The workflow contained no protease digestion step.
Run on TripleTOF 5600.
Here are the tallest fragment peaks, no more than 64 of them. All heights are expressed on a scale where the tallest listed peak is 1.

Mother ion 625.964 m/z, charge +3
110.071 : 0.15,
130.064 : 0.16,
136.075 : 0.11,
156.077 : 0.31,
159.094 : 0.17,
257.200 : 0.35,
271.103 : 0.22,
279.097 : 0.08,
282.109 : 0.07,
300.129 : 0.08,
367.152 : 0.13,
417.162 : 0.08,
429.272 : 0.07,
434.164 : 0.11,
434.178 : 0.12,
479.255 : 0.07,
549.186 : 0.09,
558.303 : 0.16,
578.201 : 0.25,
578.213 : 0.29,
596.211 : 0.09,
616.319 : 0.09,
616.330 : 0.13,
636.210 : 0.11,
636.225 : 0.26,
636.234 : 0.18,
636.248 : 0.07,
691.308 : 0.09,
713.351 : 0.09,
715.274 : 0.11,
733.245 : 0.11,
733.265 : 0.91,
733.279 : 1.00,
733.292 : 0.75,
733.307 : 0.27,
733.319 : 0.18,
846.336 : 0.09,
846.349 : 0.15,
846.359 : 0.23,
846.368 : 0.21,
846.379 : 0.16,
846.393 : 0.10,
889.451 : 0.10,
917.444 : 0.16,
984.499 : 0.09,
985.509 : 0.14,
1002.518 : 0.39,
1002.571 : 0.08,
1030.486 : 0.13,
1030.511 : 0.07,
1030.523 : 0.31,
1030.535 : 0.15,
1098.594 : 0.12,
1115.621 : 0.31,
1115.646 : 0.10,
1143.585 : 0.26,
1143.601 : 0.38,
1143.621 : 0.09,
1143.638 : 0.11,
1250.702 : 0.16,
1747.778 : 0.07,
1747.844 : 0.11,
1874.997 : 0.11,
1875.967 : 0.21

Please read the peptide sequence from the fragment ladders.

Precursor at m/z 625.964 and 3+, hence neutral mass 1874.870 Da.

The y series goes from the C-terminus, and its starting value is water plus a proton (19.018):
y1 156.077: +137.059 = H
y2 271.103: +115.026 = D
y3 434.164: +163.061 = Y
y4 549.186: +115.022 = D
y5 636.225: +87.039 = S
y6 733.279: +97.054 = P
y7 846.359: +113.080 = L/I
y(n) 1747.778: +901.419 = a gap, left open
What remains between the final y ion and the whole peptide (MH+)? 128.10 = K

b series, reading in from the N-terminus, initial value a proton (1.007):
b(n) 616.330: +615.323 = a gap, left open
b(n) 917.444: +301.114 = perhaps D + W (order unknown)
b(n) 1030.523: +113.079 = L/I
b(n) 1143.601: +113.078 = L/I

b 616.330 plus y 1747.778 differs from the neutral mass plus two protons by 487.22 = a gap, left open

These singly charged ions give only part of the sequence: K<gap 487.22><gap 301.114>LLPSDYDH. Mass does not tell L from I, so L stands for either.

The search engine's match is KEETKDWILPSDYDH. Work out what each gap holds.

487.22: EETK, 487.228 by calculation
301.114: DW, 301.106 by calculation
Calculated mass 1874.869 Da; observed 1874.870 Da.

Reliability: 99%
Assignments: immonium H at 110.071, immonium Y at 136.075, y1 at 156.077, immonium W at 159.094, y2 at 271.103, y3 at 434.164, y4 at 549.186, b5 at 616.330, y5 at 636.225, b6-18 at 713.351, y6-18 at 715.274, y6 at 733.279, y7 at 846.359, b7 at 917.444, a8 at 1002.518, b8 at 1030.523, b9 at 1143.601, y14 at 1747.778